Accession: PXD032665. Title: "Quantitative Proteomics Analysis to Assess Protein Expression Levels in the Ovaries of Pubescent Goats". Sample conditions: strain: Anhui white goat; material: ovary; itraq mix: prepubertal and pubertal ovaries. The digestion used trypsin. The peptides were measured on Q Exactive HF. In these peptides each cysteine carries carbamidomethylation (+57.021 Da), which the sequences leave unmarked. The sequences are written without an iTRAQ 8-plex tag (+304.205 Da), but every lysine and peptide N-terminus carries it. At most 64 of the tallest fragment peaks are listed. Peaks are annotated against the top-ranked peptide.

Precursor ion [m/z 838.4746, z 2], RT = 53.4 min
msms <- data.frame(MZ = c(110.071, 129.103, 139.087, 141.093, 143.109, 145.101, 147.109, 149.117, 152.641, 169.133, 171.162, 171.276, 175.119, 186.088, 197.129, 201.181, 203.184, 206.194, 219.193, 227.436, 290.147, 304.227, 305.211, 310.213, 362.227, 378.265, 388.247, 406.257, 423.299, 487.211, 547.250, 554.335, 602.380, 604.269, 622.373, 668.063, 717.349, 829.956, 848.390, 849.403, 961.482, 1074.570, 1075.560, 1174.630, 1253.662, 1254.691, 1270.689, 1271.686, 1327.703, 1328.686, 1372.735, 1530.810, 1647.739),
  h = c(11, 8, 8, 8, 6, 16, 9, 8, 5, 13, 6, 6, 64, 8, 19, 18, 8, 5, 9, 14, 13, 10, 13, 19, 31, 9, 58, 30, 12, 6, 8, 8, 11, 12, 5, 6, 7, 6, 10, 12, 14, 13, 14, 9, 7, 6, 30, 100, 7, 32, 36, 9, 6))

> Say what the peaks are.
y1 175.119
y2 290.147
y4 547.250
y5 604.269
y6 717.349
y7 848.390
y8 961.482
y9 1074.570
y11 1270.689
b1 406.257
b3 602.380
y11-NH3 1253.662
a1 378.265
p-NH3(2+) 829.956
internal PVL 310.213
internal PVLL 423.299
internal PVLLM 554.335
cleaved tag 305.211

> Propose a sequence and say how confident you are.
TPVLLMLGQEDR, 0.90